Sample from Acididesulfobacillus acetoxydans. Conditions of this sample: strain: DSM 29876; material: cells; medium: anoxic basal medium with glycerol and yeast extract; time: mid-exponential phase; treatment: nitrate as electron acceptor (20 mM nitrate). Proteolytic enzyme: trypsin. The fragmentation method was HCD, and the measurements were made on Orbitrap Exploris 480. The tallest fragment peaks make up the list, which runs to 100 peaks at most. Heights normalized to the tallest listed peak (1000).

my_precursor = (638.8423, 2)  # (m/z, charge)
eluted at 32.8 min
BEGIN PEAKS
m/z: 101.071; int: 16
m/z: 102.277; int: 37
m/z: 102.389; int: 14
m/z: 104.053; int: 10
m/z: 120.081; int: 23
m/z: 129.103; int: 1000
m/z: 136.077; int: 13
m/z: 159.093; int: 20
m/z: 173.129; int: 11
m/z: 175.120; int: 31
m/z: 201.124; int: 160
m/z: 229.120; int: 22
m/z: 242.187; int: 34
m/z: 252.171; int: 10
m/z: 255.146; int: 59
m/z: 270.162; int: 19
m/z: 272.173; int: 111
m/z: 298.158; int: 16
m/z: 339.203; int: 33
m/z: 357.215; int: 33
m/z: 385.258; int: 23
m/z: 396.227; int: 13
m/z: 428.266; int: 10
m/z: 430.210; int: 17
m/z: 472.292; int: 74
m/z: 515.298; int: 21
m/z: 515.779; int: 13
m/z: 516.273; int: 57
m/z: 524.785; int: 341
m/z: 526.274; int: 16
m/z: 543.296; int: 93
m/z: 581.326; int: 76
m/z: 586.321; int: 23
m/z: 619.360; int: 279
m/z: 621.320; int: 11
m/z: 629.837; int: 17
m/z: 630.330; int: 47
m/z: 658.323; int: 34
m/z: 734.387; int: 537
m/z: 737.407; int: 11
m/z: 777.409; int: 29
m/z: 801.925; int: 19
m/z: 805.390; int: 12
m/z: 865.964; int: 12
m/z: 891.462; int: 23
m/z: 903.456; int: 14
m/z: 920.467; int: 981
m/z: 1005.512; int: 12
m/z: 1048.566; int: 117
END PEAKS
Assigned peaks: 920.467 = y(7), 734.387 = y(6), 524.785 = y(8)^2, 619.360 = y(5), 201.124 = a(2), 1048.566 = y(8), 272.173 = y(2), 543.296 = b(4), 581.326 = y(9)^2, 472.292 = y(4), 255.146 = y(2)-17, 516.273 = y(8)-17^2, 630.330 = prec-17^2, 658.323 = b(5), 242.187 = int LK, 357.215 = b(3), 339.203 = b(3)-18, 175.120 = y(1), 385.258 = y(3), 120.081 = Imm-F, 229.120 = b(2), 515.298 = a(4), 159.093 = Imm-W, 430.210 = int KWD, 629.837 = prec-18^2, 526.274 = b(4)-17, 515.779 = y(8)-18^2, 805.390 = b(6), 1005.512 = b(8), 428.266 = int LKW
Sequence: DLKWDFSIPR
Estimated confidence: 0.99
Modified residues: none | Formula: C60H89N15O16 | Explained intensity: 72% | Backbone bonds with an ion: 9 of 9